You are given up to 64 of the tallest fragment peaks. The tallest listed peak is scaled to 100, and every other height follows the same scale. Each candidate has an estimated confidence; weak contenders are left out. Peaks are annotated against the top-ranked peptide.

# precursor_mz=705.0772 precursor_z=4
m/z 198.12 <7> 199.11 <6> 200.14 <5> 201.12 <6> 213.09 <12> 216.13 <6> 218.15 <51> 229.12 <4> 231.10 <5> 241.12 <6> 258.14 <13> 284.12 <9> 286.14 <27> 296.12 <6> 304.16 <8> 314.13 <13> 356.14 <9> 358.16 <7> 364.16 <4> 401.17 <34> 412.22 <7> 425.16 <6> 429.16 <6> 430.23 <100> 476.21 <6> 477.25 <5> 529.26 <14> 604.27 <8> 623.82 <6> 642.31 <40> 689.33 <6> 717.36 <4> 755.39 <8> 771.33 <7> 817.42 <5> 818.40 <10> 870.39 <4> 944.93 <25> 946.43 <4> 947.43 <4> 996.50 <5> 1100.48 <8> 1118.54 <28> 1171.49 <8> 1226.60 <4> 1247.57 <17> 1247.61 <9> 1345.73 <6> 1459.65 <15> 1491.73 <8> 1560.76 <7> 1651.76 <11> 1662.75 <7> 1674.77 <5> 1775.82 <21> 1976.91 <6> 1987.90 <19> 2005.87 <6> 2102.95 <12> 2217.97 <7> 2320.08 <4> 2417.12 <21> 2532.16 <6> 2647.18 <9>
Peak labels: 218.15 y2; 430.23 y4; 642.31 y6; 755.39 y7; 1118.54 y10; 623.82 y11^2+; 1662.75 y14; 944.93 y16^2+; 2320.08 y20; 2417.12 y21; 2532.16 y22; 2647.18 y23; 286.14 b2; 401.17 b3; 200.14 y2-18; 201.12 y2-17; 412.22 y4-18; 258.14 a2; 198.12 internal-SK-18; 199.11 internal-PT; 213.09 internal-DP; 216.13 internal-SK; 284.12 internal-PDA; 296.12 internal-DPT-18; 314.13 internal-DPT; 364.16 internal-PEH; 425.16 internal-PDPD; 429.16 internal-DDPT; 529.26 internal-PTDSK; 689.33 internal-PEHIPD; 771.33 internal-PEDWDK
Likeliest peptide: [Carbamidomethyl]-IDDPTDSKPEDWDKPEHIPDPDAK (prob. 70%); or ID[Carbamidomethyl]DPTDSKPEDWDKPEHIPDPDAK (prob. 15%)
Same sequence; the site is what is uncertain.
Measured neutral mass: 2816.280 Da

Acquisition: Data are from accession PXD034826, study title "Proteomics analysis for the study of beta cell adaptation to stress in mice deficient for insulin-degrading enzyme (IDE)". The sample comes from Mus musculus. The sample: strain: NOD; material: pancreatic islets. Protein cleavage by trypsin. What were the spectra measured on? timsTOF. Multiply charged fragments may be listed at their singly charged m/z, since the data were charge-deconvoluted.